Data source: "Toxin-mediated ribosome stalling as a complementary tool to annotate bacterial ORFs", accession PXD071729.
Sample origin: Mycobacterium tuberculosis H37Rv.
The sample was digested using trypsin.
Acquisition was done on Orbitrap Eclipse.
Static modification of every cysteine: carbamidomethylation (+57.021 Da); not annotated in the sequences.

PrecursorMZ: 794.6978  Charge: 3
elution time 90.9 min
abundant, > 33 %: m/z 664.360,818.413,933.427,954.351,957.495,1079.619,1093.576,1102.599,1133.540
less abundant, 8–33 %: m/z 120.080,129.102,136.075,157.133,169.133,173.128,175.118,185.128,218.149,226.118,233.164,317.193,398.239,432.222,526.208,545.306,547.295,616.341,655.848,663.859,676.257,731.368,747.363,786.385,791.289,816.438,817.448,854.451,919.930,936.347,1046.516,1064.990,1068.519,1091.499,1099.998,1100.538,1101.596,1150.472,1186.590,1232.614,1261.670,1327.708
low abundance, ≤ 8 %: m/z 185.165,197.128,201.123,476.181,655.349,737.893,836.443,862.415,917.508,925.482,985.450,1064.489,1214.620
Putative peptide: AEQM(+15.99)AEDYPVVSIDSDALDAAR (confident)
Mods: oxidation on M4
Theoretical neutral mass: 2381.0693 Da
Matched intensity: 32%
Bonds covered: 15 of 21
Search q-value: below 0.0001
Protein match: Conserved protein (Rv2683, I6X540)
Protein positions: 21-42
Taxon: Mycobacterium tuberculosis
Precursor neutral mass: 2381.072 Da
Residues the ladder does not order: A1-E2, Q3-M4, A5-E6, P9-V10, D14-S15
Annotated peaks: 136.075 -> imm. Y, 175.118 -> y1+, 317.193 -> y3+, 432.222 -> y4+, 476.181 -> b4+, 545.306 -> y5+, 616.341 -> y6+, 676.257 -> b6+, 731.368 -> y7+, 791.289 -> b7+, 933.427 -> y9+, 936.347 -> b8-H2O+, 954.351 -> b8+, 1046.516 -> y10+, 1091.499 -> y20++, 1133.540 -> y11+, 1150.472 -> b10+, 1232.614 -> y12+